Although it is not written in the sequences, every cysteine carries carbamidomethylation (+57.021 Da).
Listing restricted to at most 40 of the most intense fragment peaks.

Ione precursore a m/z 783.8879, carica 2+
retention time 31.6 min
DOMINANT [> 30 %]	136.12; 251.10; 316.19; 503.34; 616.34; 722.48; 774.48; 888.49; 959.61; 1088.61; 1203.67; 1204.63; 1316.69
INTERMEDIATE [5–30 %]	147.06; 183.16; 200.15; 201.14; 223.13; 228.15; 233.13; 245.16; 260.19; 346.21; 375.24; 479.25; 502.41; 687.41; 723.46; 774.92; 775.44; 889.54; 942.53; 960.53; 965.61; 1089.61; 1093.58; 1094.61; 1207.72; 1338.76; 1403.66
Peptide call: YSLDEANSALQDLK (prob. 0.99)
Elemental formula: C67H107N17O26
Bonds covered: 12 of 13
Species: Nitrosopumilus maritimus
Neutral mass: 1565.761 Da
Stretches of unproven order: Y1-S2
Annotated peaks:
| m/z | ion |
|---|---|
| 147.06 | y1 |
| 223.13 | a2 |
| 233.13 | b2-H2O |
| 251.10 | b2 |
| 260.19 | y2 |
| 346.21 | b3-H2O |
| 375.24 | y3 |
| 479.25 | b4 |
| 503.34 | y4 |
| 616.34 | y5 |
| 687.41 | y6 |
| 774.48 | y7 |
| 774.92 | precursor-H2O++ |
| 888.49 | y8 |
| 889.54 | y8 M+1 |
| 942.53 | y9-NH3 |
| 959.61 | y9 |
| 960.53 | y9 M+1 |
| 1088.61 | y10 |
| 1089.61 | y10 M+1 |
| 1203.67 | y11 |
| 1204.63 | y11 M+1 |
| 1316.69 | y12 |
| 1403.66 | y13 or b13-NH3 |

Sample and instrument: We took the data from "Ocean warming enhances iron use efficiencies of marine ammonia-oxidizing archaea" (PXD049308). The sample derives from Nitrosopumilus maritimus SCM1. Sample details: strain: SCM1; material: whole cells; medium: trace metal clean medium with 1 mM ammonia. Peptides were produced with trypsin as the protease. Mass spectrometer used: Orbitrap Fusion. Fragment masses are of low resolution, good to about 0.5 m/z.